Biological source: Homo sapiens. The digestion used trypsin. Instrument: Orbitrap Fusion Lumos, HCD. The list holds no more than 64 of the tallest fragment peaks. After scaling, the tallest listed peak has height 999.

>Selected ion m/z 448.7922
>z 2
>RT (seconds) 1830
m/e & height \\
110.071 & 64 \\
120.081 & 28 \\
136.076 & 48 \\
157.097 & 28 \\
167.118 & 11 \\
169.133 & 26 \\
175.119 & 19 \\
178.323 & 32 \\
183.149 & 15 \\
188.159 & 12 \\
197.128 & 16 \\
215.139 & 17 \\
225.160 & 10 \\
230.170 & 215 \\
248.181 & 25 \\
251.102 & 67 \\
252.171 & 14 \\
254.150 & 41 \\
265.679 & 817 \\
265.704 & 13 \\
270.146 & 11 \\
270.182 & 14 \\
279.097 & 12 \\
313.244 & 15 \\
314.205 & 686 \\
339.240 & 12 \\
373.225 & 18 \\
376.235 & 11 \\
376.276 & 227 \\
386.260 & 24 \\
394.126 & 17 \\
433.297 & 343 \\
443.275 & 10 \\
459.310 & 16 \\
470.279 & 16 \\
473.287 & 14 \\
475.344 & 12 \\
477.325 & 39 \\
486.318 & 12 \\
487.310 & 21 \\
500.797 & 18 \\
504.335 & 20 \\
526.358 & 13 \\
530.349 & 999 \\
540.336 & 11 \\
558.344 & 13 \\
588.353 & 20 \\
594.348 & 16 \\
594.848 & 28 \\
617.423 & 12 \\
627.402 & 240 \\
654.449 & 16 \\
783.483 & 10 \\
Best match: VGLPPGK(tmt), probable, 95%
Mods: a TMT 6/10/11-plex tag on K7
Precursor mass error: +0.5 ppm
Explained intensity: 62%
Backbone bonds with an ion: 5 of 6
Source protein: Nucleolar and coiled-body phosphoprotein 1 (NOLC1, Q14978)
Location: 112-118
Identified fragments:
- b2, 157.097
- tag ion, 230.170
- b3-H2O, 252.171
- b3, 270.182
- y4^2, 314.205
- y1, 376.276
- y2, 433.297
- y3, 530.349
- y4, 627.402